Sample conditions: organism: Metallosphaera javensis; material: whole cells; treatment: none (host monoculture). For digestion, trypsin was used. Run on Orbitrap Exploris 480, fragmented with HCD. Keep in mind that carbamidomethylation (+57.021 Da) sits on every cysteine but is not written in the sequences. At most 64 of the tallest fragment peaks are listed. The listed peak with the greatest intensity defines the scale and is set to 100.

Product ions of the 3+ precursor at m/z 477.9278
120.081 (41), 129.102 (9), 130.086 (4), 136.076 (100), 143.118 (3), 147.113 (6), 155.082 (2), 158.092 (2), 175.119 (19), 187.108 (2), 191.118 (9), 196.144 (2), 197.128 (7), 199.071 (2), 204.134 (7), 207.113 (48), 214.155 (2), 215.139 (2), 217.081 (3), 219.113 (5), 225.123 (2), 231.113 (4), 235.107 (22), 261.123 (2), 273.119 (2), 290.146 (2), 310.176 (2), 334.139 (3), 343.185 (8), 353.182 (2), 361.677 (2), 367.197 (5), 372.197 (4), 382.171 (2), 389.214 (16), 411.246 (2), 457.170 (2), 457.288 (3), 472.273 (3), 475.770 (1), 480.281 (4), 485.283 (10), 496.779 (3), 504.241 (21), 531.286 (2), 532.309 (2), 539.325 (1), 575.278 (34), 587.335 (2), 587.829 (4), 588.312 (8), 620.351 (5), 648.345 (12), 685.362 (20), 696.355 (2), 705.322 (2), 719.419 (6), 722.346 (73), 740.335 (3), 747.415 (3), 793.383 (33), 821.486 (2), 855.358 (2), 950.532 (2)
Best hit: RSQLYVPGINER, confident
Modifications: none
Elemental formula: C62H102N20O19
Calculated mass: 1430.7630 Da
Precursor error: -1.0 ppm
Intensity explained: 32%
Bonds covered: 7 of 11
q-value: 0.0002
Observed mass: 1430.762 Da
Peaks accounted for: 175.119 is y1 | 531.286 is y4 | 588.312 is y5 | 685.362 is y6 | 343.185 is y6++ | 372.197 is b3 | 485.283 is b4 | 648.345 is b5 | 747.415 is b6 | 158.092 is y1-NH3 | 457.288 is a4 | 620.351 is a5 | 719.419 is a6 | 136.076 is immonium Y